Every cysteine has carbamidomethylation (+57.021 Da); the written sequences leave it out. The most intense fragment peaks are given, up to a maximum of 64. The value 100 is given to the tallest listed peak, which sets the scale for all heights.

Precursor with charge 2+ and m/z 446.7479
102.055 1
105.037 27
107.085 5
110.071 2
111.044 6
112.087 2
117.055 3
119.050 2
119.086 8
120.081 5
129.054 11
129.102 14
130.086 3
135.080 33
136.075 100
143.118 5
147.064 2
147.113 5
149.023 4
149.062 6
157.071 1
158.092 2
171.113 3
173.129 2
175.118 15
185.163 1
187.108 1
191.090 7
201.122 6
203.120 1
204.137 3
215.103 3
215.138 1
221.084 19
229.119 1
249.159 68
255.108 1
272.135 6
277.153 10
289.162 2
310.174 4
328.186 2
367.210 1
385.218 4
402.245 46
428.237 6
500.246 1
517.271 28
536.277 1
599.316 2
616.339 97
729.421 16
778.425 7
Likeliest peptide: YIVDLNR (prob. 99%)
Monoisotopic mass: 891.4814 Da
Precursor mass error: -0.2 ppm
Intensity explained: 67%
Source protein: WASH complex subunit 5 (WASHC5, Q12768)
Residues: 105-111
Organism: Homo sapiens
Measured neutral mass: 891.481 Da
Order not shown by the fragments: none
Peak assignments: 112.087: imm(R-NH3), 136.075: imm(Y), 158.092: y_1-NH3, 175.118: y_1, 187.108: VD-CO internal, 201.122: DL-CO internal, 215.103: VD internal, 229.119: DL internal, 249.159: a_2, 272.135: y_2-NH3, 277.153: b_2, 289.162: y_2, 328.186: IVD internal, 385.218: y_3-NH3, 402.245: y_3, 500.246: y_4-NH3, 517.271: y_4, 599.316: y_5-NH3, 616.339: y_5, 729.421: y_6

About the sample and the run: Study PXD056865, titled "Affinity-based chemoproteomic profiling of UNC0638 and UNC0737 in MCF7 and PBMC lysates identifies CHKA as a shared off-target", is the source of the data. Sample species: Homo sapiens. The sample: strain: peripheral blood mononuclear cells; material: whole cell lysate; extract: affinity pull-down on immobilised UNC0965 (biotinylated UNC0638). The enzyme used for digestion was trypsin. Instrument for these spectra: Q Exactive. Fragment peaks have been charge-reduced to 1+ wherever their charge could be determined.